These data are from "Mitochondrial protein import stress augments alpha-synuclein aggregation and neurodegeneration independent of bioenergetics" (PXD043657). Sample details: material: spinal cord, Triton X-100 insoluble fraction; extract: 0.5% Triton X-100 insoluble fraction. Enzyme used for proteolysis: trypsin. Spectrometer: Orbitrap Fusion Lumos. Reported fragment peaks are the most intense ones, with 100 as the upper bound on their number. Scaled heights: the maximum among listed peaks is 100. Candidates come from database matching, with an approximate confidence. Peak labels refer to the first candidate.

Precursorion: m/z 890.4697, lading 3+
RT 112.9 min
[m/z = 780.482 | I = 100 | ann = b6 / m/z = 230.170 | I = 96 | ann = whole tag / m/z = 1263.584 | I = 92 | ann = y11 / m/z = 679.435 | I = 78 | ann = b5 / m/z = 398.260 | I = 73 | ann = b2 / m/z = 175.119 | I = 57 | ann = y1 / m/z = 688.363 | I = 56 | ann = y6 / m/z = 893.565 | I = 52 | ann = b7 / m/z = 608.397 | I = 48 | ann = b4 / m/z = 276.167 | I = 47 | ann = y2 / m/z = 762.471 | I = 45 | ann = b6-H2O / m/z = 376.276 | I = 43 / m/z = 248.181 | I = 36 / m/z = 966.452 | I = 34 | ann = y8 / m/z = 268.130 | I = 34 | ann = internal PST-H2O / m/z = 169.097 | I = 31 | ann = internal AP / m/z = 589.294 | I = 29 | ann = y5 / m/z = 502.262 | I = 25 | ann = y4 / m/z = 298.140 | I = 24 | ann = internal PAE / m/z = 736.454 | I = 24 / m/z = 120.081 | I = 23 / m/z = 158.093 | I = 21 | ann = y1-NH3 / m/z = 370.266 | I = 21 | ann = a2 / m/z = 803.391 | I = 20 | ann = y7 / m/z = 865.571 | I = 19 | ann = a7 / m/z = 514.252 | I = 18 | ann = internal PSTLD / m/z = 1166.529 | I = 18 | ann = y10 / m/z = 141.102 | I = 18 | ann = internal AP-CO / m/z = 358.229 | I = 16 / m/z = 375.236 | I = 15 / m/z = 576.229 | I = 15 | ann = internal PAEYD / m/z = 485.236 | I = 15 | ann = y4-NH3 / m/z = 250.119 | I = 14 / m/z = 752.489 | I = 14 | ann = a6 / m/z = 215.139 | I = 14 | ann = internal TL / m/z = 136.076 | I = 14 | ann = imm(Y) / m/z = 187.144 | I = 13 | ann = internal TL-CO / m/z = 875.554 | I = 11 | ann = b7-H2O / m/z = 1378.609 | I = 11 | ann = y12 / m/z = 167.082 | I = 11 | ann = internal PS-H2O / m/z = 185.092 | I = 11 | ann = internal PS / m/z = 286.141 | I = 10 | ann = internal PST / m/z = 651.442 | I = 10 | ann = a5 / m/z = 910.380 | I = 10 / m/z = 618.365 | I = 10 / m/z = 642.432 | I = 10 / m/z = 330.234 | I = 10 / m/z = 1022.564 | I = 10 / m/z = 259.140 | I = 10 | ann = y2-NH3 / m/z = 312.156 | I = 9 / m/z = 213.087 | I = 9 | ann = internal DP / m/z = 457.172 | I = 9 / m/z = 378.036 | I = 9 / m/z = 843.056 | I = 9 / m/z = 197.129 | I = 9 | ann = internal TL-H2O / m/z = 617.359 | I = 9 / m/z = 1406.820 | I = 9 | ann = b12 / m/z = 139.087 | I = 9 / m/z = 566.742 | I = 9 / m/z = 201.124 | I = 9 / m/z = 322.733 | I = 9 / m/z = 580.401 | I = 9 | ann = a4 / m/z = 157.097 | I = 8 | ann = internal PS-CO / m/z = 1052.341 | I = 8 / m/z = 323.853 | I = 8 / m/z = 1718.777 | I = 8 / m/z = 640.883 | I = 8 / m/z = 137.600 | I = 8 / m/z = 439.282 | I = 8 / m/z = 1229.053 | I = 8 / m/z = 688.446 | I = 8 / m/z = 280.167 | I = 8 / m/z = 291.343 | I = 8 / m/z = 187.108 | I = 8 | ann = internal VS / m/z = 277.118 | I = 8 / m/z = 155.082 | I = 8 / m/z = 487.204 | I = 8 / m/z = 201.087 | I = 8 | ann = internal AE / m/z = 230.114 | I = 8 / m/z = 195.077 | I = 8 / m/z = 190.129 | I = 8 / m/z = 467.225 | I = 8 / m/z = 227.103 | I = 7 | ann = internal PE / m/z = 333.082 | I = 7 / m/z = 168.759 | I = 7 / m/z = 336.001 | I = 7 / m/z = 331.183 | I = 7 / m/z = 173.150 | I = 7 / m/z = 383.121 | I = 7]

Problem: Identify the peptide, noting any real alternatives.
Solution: (+229.16)-PAPLATLPSTLDPAEYDVSPETR
P(correct): 99%
Competing matches: none

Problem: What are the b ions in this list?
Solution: b2, b4, b5, b6, b7 and b12.

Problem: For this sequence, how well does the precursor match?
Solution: The calculated m/z comes out at 890.4672, for an error of +2.8 ppm.

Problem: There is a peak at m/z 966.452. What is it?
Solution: At m/z 966.452: y8, corresponding to the last 8 residues (YDVSPETR), charge 1+.

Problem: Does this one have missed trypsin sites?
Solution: There are none.